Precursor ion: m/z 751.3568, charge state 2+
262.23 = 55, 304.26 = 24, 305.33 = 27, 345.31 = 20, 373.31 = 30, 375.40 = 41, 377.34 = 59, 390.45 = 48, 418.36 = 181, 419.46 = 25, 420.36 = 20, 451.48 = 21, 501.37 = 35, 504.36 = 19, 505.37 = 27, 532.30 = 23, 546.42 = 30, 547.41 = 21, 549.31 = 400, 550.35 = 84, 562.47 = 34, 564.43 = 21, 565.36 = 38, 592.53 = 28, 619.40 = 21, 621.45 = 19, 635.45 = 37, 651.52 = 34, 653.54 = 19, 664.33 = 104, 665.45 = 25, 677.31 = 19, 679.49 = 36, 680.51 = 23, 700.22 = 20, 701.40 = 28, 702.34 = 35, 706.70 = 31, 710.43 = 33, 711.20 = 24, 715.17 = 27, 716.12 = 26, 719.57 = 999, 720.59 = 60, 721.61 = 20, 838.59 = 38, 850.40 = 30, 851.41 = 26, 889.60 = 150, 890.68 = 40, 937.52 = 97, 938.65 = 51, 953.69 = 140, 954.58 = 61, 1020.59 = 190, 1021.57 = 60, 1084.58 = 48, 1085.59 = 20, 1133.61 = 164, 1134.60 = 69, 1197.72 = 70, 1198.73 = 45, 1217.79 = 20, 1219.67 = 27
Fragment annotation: 304.26 y2; 549.31 y5; 664.33 y6; 850.40 y8; 937.52 y9; 1084.58 y10; 418.36 b1; 565.36 b2; 838.59 b5; 953.69 b6; 373.31 y3-H2O; 532.30 y5-NH3; 390.45 a1; 419.46 b1 isotope; 550.35 y5 isotope; 665.45 y6 isotope; 938.65 y9 isotope; 954.58 b6 isotope; 1085.59 y10 isotope
Candidates:
- [+304.2054]-LM[+15.9949]SGEDGTSER	0.99
Chemical formula: C52[13C]7H100N17[15N]O25S | Calculated mass: 1500.7033 Da | Precursor mass error: -2.8 ppm | Intensity explained: 34% | Bonds covered: 6 of 10 | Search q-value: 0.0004 | Protein: LIM and calponin homology domains 1 (Limch1, A0A8I5XVC5) | Location: 845-855 | Observed mass: 1500.699 Da | Order not fixed by the main ion series: G4-E5, G7-S9, E10-R11

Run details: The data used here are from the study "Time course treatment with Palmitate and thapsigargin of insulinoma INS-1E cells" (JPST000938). Sample species: Rattus rattus. Experimental condition: material: INS-1E insulinoma cells; strain: INS-1E. enzyme=trypsin. For these measurements the instrument was LTQ Orbitrap Velos and fragmentation was done by CID. Expect fragment mass errors of up to 0.5 m/z.